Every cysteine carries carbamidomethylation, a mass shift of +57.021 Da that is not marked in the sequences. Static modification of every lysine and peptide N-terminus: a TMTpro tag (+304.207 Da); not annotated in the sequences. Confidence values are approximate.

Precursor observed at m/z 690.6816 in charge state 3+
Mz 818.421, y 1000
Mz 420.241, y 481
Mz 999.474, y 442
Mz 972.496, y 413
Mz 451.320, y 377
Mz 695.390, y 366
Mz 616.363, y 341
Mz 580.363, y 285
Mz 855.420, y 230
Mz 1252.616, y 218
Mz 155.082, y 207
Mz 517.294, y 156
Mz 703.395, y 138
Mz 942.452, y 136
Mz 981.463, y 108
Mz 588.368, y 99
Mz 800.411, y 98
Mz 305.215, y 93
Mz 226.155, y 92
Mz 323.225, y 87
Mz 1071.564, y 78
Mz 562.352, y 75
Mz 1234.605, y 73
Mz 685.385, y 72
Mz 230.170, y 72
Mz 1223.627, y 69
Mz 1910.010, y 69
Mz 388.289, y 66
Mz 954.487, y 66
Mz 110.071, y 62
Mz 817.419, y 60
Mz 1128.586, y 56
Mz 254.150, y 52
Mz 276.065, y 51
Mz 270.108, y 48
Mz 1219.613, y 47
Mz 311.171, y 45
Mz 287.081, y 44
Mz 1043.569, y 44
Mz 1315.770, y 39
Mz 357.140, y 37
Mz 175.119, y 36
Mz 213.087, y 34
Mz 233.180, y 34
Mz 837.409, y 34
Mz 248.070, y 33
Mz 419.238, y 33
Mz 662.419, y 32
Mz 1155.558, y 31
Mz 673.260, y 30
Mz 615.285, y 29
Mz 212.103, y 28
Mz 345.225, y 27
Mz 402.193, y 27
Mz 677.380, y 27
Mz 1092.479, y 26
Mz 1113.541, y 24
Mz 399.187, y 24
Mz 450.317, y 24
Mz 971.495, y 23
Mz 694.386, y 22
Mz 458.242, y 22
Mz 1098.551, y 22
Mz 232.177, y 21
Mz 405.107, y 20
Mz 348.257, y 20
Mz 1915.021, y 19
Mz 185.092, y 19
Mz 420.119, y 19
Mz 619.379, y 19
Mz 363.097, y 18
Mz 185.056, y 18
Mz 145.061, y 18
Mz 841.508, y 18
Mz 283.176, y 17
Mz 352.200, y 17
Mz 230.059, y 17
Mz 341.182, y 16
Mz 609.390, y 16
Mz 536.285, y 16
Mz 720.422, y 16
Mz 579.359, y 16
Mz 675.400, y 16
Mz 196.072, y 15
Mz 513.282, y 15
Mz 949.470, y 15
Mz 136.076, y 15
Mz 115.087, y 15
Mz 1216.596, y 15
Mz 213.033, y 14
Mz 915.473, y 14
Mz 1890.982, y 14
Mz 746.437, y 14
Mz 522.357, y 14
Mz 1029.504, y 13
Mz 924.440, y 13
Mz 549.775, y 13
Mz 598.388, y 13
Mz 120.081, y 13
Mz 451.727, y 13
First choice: DPVSDPGVGSCDEK [0.99]
Modifications: only the fixed ones
Molecular formula: C74[13C]14H142N18[15N]4O32S
Precursor mass error: -0.1 ppm
Intensity explained: 80%
Protein: SANT and BTB domain regulator of class switch recombination (Sanbr, A1A5R8)
Location: 501-514
Fragment matches: 145.061 GS internal, 155.082 PG internal, 185.092 DP-28 internal, 213.087 DP internal, 230.059 SC-18 internal, 248.070 SC internal, 254.150 PGV internal, 270.108 DPG internal, 276.065 CD internal, 305.215 whole tag, 311.171 PGVG internal, 357.140 SDPG internal, 363.097 SCD internal, 399.187 PVSD internal, 405.107 CDE internal, 420.119 GSCD internal, 420.241 b1, 451.320 y1, 517.294 b2, 549.775 y7(2+), 562.352 y2-18, 580.363 y2, 588.368 a3, 616.363 b3, 675.400 a4, 677.380 y3-18, 685.385 b4-18, 695.390 y3, 703.395 b4, 800.411 b5-18, 818.421 b5, 837.409 y4-18, 855.420 y4, 915.473 b6, 924.440 y5-18, 942.452 y5, 954.487 b7-18, 972.496 b7, 981.463 y6-18, 999.474 y6, 1043.569 a8, 1071.564 b8, 1098.551 y7, 1128.586 b9, 1155.558 y8, 1234.605 y9-18, 1252.616 y9

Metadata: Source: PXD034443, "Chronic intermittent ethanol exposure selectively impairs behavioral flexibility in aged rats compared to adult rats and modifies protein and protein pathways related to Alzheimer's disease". Organism of origin: Rattus norvegicus. Digestion protease: trypsin. Instrument for these spectra: Q Exactive HF.